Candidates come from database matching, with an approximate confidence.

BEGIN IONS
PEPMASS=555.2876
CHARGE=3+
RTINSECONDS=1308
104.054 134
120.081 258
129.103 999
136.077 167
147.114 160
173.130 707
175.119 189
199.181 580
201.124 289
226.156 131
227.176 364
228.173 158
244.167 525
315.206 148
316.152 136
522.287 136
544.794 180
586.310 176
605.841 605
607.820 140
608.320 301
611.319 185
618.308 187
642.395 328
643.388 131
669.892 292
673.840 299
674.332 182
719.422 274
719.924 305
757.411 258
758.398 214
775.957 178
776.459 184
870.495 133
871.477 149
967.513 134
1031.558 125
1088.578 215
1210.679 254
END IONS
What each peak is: y1+ +R (175.119), y5+ (642.395), y8+ +PEY (1031.558), y9+ +G (1088.578), y9++ (544.794), y10++ +M(ox) (618.308), b2+ +SL (201.124), b3+ +D (316.152), y10-CH4SO++ (586.310), a2+ (173.130), imm. M (104.054), imm. Y (136.077)
Best candidate: SLDLM(ox)GPEYPIKER [0.99]
Molecular formula: C73H118N18O24S | Share of listed intensity explained: 27% | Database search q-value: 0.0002 | Precursor neutral mass: 1662.841 Da | Order not shown by the fragments: S1-L2, P7-Y9, P10-E13
Probably co-isolated: IIVKPDKIDDVLAPK [z=3] - y1+ (147.114), b2+ (227.176), y2+ (244.167), y3+ (315.206), y7+ (757.411), y8+ (870.495), y11+ (1210.679)

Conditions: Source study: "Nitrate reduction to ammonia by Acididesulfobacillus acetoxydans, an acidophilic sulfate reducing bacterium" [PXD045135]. The sample originates from Acididesulfobacillus acetoxydans. Sample details: strain: DSM 29876; material: cells; medium: anoxic basal medium with glycerol and yeast extract; time: mid-exponential phase; treatment: sulfate as electron acceptor (20 mM sulfate). The proteins had been digested by trypsin. Data were collected with HCD fragmentation on Orbitrap Exploris 480.